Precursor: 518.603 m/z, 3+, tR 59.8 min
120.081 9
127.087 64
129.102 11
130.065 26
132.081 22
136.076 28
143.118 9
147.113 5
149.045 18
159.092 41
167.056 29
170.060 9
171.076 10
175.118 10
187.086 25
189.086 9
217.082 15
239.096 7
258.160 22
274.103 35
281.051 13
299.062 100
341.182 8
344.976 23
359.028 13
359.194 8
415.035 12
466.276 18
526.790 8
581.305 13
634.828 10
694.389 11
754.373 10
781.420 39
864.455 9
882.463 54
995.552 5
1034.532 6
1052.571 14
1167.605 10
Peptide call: VWTDGLTSLDRYK
How sure: almost certain
Could also be: none found
Chemical formula: C70H108N18O22; Observed mass: 1552.787 Da; Cleavage: one end was not made by the enzyme; Order taken from the database: V1-W2, R11-Y12
Annotation: 147.113: y1, 466.276: y3, 581.305: y4, 694.389: y5, 781.420: y6, 882.463: y7, 995.552: y8, 1052.571: y9, 526.790: y9^2+, 1167.605: y10, 634.828: y11^2+, 129.102: y1-H2O, 864.455: y7-H2O, 258.160: a2, 274.103: TDG internal, 359.194: GLTS internal, 136.076: immonium Y, 159.092: immonium W

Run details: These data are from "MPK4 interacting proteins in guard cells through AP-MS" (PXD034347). The material is from Arabidopsis thaliana. Conditions of this sample: treatment: bait: anti-FLAG immunoprecipitation; extract: anti-FLAG immunoprecipitate. The protein sample was treated with trypsin for digestion. The instrument was Q Exactive, and the fragmentation method was HCD.